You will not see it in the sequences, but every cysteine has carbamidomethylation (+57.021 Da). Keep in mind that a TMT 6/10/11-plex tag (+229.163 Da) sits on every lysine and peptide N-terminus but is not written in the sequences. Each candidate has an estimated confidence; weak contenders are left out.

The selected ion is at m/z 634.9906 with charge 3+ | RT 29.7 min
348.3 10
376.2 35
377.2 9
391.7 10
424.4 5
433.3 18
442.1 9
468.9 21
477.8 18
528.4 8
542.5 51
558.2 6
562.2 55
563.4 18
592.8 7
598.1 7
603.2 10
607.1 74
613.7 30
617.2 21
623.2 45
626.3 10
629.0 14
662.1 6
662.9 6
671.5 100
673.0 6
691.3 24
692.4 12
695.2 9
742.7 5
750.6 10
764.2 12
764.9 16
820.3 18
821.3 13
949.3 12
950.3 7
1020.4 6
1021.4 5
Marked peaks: 348.3: b4^2; 376.2: y1; 377.2: y1 M+1; 391.7: b5^2; 433.3: b6-H2O^2; 442.1: b6^2; 477.8: b7^2; 542.5: b8^2; 558.2: b3; 562.2: y2; 607.1: b9^2; 629.0: precursor-H2O^3; 662.1: b10-H2O^2; 671.5: b10^2; 691.3: y3; 692.4: y3 M+1; 695.2: b4; 764.2: b11^2; 820.3: y4; 949.3: y5; 950.3: y5 M+1; 1020.4: y6; 1021.4: y6 M+1
ID: AQEHSTAEEEWK
How sure: 0.99
Also possible: n/a
Modified residues: only the fixed ones
Chemical formula: C77[13C]8H129N19[15N]2O28
Calculated monoisotopic mass: 1901.9525 Da
Mass error: -1.3 ppm
Explained intensity: 69%
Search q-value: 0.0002
Organism: Sus scrofa
Observed mass: 1901.950 Da
Residues the ladder does not order: A1-E3

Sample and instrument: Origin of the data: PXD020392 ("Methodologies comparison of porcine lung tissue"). Sample: Sus scrofa domesticus. The study compares lung proteomes of control pigs and pigs that breathed hydrogen sulfide, using this as a test case for MS2, SPS-MS3 and real-time-search MS3 acquisition of TMT-labelled peptides. All conditions are pooled in one TMT 11-plex, so each run holds a mix of control and H2S samples and differs only in acquisition method. Conditions of this sample: material: lung tissue; tmt mix: control and hydrogen sulfide inhalation lung samples; fraction: fraction 4. Digestion enzyme: trypsin. Instrument and fragmentation method: Orbitrap Fusion Lumos, CID. Expect fragment mass errors of up to 0.5 m/z.